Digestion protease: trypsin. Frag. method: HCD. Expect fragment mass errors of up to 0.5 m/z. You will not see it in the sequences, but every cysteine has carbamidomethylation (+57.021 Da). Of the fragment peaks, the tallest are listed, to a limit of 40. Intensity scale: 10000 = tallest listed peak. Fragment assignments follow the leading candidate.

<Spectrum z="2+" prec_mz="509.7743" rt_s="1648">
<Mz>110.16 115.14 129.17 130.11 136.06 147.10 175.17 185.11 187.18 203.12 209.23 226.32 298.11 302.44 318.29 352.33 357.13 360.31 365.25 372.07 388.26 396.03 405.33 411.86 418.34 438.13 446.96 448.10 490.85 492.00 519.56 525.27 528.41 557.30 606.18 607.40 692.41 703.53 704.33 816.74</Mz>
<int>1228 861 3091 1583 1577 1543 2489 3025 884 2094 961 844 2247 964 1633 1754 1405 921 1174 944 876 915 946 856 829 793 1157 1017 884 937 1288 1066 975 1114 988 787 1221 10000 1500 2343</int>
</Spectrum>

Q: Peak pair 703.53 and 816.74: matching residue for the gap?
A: Observed difference: 113.21. Matching residue: leucine or isoleucine (L/I). Residue mass: 113.08.

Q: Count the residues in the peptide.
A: 10 residues long.

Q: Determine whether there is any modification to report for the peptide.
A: Nope.

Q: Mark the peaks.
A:
ion	m/z
y_1	147.10
y_4	418.34
y_5	519.56
y_7	703.53
y_7 2+	352.33
y_8	816.74
b_2	203.12
y_1-H2O	129.17
b_2-H2O	185.11
b_3-H2O	298.11
a_2	175.17

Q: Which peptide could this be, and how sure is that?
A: TTIPSTAEAK - 99%

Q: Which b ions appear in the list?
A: b2.

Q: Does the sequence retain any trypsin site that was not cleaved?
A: None present.

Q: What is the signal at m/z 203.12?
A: At m/z 203.12 the ion is b_2, which denotes the first 2 residues (TT), charge 1+.